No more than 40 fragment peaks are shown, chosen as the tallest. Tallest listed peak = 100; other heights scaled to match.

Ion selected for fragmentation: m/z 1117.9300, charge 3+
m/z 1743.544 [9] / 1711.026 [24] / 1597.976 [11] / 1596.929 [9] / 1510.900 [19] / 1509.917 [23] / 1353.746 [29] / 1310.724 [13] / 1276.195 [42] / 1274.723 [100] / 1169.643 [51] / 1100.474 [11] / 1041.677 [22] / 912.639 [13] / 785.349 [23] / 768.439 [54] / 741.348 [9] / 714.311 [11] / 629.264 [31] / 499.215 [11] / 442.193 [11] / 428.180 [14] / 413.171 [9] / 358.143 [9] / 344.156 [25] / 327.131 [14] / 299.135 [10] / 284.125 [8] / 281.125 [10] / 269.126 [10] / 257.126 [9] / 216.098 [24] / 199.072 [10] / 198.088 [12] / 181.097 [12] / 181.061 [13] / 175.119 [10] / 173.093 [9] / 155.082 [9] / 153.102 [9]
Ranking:
* ATESGAQSAPLPMEGVDISPKQDEGVLKVIKR with an M+1 precursor (highly likely, 90%)
Modified residues: none | Chemical formula: C144H244N40O49S | Monoisotopic mass: 3349.7552 Da | Share of listed intensity explained: 60% | From protein: Peptidyl-prolyl cis-trans isomerase FKBP4 (FKBP4, Q02790) | Protein positions: 8-39 | Protein's organism: Homo sapiens
Peaks accounted for:
m/z 1743.544 [9] ? / 1711.026 [24] ? / 1597.976 [11] ? / 1596.929 [9] y14 / 1510.900 [19] ? / 1509.917 [23] y13 / 1353.746 [29] y25^2 / 1310.724 [13] ? / 1276.195 [42] ? / 1274.723 [100] y23^2 / 1169.643 [51] y21^2 / 1100.474 [11] ? / 1041.677 [22] y9 / 912.639 [13] y8 / 785.349 [23] b9-H2O / 768.439 [54] ? / 741.348 [9] ? / 714.311 [11] b8-H2O / 629.264 [31] int PMEGVD / 499.215 [11] b6-H2O / 442.193 [11] ? / 428.180 [14] b5-H2O / 413.171 [9] ? / 358.143 [9] int PME / 344.156 [25] int SGAQ / 327.131 [14] ? / 299.135 [10] ? / 284.125 [8] b3-H2O / 281.125 [10] ? / 269.126 [10] ? / 257.126 [9] int GAQ / 216.098 [24] int QS / 199.072 [10] ? / 198.088 [12] int QS-H2O / 181.097 [12] ? / 181.061 [13] ? / 175.119 [10] y1 / 173.093 [9] b2 / 155.082 [9] b2-H2O / 153.102 [9] ?

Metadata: In terms of species, the sample is from Homo sapiens. Digestion of the proteins employed trypsin. Frag. method: HCD.